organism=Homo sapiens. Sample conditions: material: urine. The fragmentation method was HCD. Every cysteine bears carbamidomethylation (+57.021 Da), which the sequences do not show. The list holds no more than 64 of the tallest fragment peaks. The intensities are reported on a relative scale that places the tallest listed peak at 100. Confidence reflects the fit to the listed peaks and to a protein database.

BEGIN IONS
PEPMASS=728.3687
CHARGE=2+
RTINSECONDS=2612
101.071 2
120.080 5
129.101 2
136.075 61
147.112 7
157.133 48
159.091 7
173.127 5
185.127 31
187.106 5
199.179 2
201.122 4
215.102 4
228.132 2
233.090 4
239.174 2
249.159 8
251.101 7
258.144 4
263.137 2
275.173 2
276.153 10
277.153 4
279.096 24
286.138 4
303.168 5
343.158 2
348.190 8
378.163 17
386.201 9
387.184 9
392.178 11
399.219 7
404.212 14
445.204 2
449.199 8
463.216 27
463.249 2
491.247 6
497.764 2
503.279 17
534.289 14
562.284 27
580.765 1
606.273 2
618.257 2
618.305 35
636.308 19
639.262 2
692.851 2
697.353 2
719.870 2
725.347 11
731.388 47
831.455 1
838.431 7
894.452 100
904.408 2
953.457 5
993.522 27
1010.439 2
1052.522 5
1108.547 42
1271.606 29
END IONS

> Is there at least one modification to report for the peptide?
No.

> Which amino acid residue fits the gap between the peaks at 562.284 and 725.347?
Measured gap 163.063 versus residue mass 163.063: a match to tyrosine (Y).

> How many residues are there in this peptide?
12 residues.

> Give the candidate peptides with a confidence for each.
ALYDVYLDVQEK (almost certain, 99%)

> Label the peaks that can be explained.
imm. Q = 101.071; y1-H2O = 129.101; imm. Y = 136.075; y1 = 147.112; a2 = 157.133; b2 = 185.127; DV-CO internal = 187.106; DV internal = 215.102; VQ internal = 228.132; LY-CO internal = 249.159; YD-CO internal = 251.101; y2-H2O = 258.144; VY internal = 263.137; y2 = 276.153; LY internal = 277.153; YD internal = 279.096; DVQ internal = 343.158; b3 = 348.190; YDV internal = 378.163; y3-H2O = 386.201; y3-NH3 = 387.184; LYD internal = 392.178; y3 = 404.212; b4-H2O = 445.204; b4 = 463.216; LYDV internal = 491.247; y4 = 503.279; a5 = 534.289; b5 = 562.284; y5 = 618.305; y10++ = 636.308; y11++ = 692.851; a6 = 697.353; b6 = 725.347; y6 = 731.388; b7 = 838.431; y7 = 894.452; b8 = 953.457; y8 = 993.522; b9 = 1052.522; y9 = 1108.547; y10 = 1271.606

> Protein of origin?
Deoxyribonuclease-1 (DNASE1, P24855), residues 168 to 179.

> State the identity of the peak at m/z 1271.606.
m/z 1271.606 is due to y10, that is, the last 10 residues (YDVYLDVQEK), charge 1+.